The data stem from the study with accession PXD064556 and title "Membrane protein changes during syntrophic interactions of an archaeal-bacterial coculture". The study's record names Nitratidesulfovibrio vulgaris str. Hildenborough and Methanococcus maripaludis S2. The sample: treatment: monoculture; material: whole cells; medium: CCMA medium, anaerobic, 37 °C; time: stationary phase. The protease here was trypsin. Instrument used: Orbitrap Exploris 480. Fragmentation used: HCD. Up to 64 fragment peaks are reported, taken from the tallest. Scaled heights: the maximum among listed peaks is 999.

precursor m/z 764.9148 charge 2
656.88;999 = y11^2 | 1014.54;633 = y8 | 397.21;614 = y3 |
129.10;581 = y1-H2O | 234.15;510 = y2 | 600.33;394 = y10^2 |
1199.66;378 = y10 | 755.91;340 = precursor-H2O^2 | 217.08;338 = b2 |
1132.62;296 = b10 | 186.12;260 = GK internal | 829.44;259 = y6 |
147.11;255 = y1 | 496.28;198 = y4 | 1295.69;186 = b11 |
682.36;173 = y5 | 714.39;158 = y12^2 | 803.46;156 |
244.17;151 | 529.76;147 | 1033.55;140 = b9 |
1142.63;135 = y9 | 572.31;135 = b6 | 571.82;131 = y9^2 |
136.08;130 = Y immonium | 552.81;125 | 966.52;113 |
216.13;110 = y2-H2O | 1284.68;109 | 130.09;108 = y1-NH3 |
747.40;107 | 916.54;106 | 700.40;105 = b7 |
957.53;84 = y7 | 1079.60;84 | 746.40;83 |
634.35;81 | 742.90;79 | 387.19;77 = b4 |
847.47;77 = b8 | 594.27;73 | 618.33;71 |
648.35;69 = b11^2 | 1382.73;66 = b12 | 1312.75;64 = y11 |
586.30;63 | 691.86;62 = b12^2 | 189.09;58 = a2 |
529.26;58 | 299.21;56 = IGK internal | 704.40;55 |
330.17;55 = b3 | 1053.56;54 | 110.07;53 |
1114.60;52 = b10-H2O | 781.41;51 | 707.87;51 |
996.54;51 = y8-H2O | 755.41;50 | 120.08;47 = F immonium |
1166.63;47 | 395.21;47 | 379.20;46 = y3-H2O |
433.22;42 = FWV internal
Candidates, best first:
- TDIGKGKFWVYSK [confident]
Modified residues: none; Monoisotopic mass: 1527.8086 Da; Precursor error: +4.2 ppm; Cleavages seen: 12 of 12; Neutral mass: 1527.815 Da; Residues the ladder does not order: none